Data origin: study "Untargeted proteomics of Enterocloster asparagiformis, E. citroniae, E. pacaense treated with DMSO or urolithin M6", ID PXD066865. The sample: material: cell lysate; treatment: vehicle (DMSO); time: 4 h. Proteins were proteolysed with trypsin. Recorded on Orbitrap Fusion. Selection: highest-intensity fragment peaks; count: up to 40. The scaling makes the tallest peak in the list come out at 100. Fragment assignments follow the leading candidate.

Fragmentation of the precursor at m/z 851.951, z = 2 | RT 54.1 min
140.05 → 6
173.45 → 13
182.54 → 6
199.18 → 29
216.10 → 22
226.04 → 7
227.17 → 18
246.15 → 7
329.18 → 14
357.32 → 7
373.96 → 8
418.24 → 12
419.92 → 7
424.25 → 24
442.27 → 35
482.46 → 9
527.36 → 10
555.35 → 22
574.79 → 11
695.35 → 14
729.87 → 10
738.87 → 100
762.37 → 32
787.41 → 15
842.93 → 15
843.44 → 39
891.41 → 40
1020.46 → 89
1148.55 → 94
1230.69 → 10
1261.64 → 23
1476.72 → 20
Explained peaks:
246.15: y2
418.24: y4
762.37: y7
891.41: y8
1020.46: y9
1148.55: y10
574.79: y10^2
1261.64: y11
695.35: y12^2
1476.72: y13
738.87: y13^2
227.17: b2
442.27: b4
555.35: b5
729.87: y13-H2O^2
424.25: b4-H2O
199.18: a2
527.36: a5
843.44: precursor-NH3^2
216.10: int(SQ)
329.18: int(ISQ)
Suggested sequence: IISQIKEESQETAAR (99%)
Modifications: none
Molecular formula: C71H123N21O27
Theoretical neutral mass: 1701.8897 Da
Protein: V-type ATP synthase subunit E (WMQ36_04720, A0ABV1D1K1)
Taxon: Enterocloster hominis
Measured neutral mass: 1701.887 Da